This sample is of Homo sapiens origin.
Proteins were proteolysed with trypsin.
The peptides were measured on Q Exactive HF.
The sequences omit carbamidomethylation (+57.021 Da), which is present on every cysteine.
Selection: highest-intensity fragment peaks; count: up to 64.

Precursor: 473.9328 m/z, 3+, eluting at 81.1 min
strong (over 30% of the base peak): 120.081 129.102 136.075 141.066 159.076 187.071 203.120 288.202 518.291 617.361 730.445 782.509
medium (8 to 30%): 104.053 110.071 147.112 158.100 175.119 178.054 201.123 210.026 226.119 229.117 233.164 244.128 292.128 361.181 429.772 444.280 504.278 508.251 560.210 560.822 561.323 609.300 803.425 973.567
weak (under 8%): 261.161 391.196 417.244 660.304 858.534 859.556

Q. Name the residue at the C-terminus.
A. That is arginine (R).

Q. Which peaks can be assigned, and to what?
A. 175.119 -> y1+ +R; 288.202 -> y2+ +L; 417.244 -> y3+ +E; 518.291 -> y4+ +T; 617.361 -> y5+ +V; 730.445 -> y6+ +L; 858.534 -> y7+ +K; 429.772 -> y7++; 973.567 -> y8+ +N(+0.98); 560.822 -> y9++ +F; 187.071 -> b2+ +AN(+0.98); 803.425 -> b7+; 159.076 -> a2+; 201.123 -> internal VT; 229.117 -> internal N(+0.98)L; 233.164 -> internal LF-CO; 244.128 -> internal N(+0.98)K; 261.161 -> internal LF; 391.196 -> internal FN(+0.98)K; 504.278 -> internal LFN(+0.98)K; 120.081 -> imm. F; 561.323 -> y9++ M+1

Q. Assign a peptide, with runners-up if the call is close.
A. AN(+0.98)LFN(+0.98)KLVTELR
Assignment confidence: 98%
Competing matches: none

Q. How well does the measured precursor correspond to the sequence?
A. Calc. m/z 473.9329, error -0.3 ppm.

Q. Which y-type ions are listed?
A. y1, y2, y3, y4, y5, y6, y7, y8 and y9.

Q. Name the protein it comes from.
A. Apolipoprotein B-100 (APOB, P04114), residues 345 to 356.